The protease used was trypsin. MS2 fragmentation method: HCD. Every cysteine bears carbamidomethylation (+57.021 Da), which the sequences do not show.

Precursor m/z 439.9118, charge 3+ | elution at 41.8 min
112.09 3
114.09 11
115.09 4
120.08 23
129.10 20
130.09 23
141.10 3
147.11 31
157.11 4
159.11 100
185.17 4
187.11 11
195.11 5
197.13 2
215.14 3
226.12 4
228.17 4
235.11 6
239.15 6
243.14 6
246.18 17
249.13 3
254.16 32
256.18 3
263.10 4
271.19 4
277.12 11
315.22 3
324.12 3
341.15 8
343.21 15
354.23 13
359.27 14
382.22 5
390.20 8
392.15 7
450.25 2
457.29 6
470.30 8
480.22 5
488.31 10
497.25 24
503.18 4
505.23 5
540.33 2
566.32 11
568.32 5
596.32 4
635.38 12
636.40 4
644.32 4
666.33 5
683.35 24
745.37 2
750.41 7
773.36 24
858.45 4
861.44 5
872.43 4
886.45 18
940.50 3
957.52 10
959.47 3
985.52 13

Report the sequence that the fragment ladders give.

From precursor m/z 439.9118 and charge 3+, the neutral mass comes to 1316.714 Da.

y series, reading in from the C-terminus, initial value water plus a proton (19.018):
y1 147.11: +128.09 = K
y2 246.18: +99.07 = V
y3 359.27: +113.09 = L/I
y4 488.31: +129.04 = E
y5 635.38: +147.07 = F
y6 750.41: +115.03 = possibly D
The last y ion falls 567.31 short of MH+, which corresponds to residues left unassigned

From the N-terminus, the b series, with one proton (1.007) as its origin:
b2 187.11: +186.10 = a gap that may be S + V (this step gives no order)
b3 343.21: +156.10 = R
b5 568.32: +225.11 = a gap that may be P + Q (this step gives no order)
b6 683.35: +115.03 = possibly D
b8 959.47: +276.12 = a gap that may be E + F (this step gives no order)
From: last b ion; to: whole peptide (MH+ - H2O); difference: 340.24 = residues left unassigned

Reading, N- to C-terminus: <186.10>R<225.11><115.03>FELVK (unresolved stretches are given as masses). L stands for leucine or isoleucine, which have the same mass.

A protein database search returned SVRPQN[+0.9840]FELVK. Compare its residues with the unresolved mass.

Gap 186.10 -> SV (186.100)
Gap 225.11 -> PQ (225.111)
Gap 115.03 -> N[+0.9840] (115.027)
Peptide mass: 1316.709 Da (calculated).

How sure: confident, 99%
Interpreted peaks: a2 = 159.11; internal RP = 254.16; y1 = 147.11; internal RPQN[+0.9840] = 497.25; b6 = 683.35; y1-NH3 = 130.09; imm. F = 120.08; y1-H2O = 129.10; y2 = 246.18; b3 = 343.21; y3 = 359.27; y5 = 635.38; y9^2 = 566.32; internal FE = 277.12; b2 = 187.11; y4 = 488.31; internal FEL = 390.20; internal PQN[+0.9840] = 341.15; y4-H2O = 470.30; internal N[+0.9840]FE = 392.15; y6 = 750.41; internal N[+0.9840]F-CO = 235.11; internal EL = 243.14; b6-NH3 = 666.33; internal RPQ = 382.22; b5 = 568.32; y7-NH3 = 861.44; internal N[+0.9840]FEL = 505.23; y2-H2O = 228.17; internal PQ = 226.12; internal N[+0.9840]F = 263.10; internal EL-CO = 215.14; b8 = 959.47; imm. R-NH3 = 112.09; internal FE-CO = 249.13; internal VR = 256.18; a3 = 315.22; a5 = 540.33